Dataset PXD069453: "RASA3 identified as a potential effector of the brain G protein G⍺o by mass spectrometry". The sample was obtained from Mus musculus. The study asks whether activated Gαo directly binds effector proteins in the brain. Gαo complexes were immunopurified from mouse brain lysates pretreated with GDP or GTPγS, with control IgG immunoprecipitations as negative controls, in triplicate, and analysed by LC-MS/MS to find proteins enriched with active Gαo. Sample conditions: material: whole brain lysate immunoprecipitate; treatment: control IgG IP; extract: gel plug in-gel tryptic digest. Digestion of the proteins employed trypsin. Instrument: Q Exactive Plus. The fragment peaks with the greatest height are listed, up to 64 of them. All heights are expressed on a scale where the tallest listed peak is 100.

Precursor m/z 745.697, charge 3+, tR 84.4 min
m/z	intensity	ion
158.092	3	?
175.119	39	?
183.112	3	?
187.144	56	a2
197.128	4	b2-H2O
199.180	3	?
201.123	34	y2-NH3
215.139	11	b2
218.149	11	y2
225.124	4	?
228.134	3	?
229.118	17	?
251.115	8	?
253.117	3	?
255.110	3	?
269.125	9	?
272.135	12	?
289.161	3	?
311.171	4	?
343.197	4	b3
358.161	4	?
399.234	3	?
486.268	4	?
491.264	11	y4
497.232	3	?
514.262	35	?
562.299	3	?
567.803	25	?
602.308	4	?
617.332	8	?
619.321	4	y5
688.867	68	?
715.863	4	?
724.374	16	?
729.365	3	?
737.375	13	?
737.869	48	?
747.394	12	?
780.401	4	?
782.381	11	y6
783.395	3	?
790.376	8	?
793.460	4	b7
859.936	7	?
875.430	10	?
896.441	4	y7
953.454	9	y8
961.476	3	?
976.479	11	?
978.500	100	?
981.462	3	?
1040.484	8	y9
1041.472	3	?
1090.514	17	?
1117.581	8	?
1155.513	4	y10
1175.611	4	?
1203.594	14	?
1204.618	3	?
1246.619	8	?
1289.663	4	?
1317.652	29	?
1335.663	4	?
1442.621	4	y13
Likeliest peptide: TLQITHVSEADSGNYQC(+57.02)IAK, probability 99%
Modifications: carbamidomethylation on C17; Chemical formula: C94H151N27O34S; Intensity explained: 23%; Protein match: Neuronal cell adhesion molecule (Nrcam, Q810U4); Location: 318-337; Taxon: Mus musculus; Stretches of unproven order: T1-L2, I4-V7, S8-A10, C17-I18, A19-K20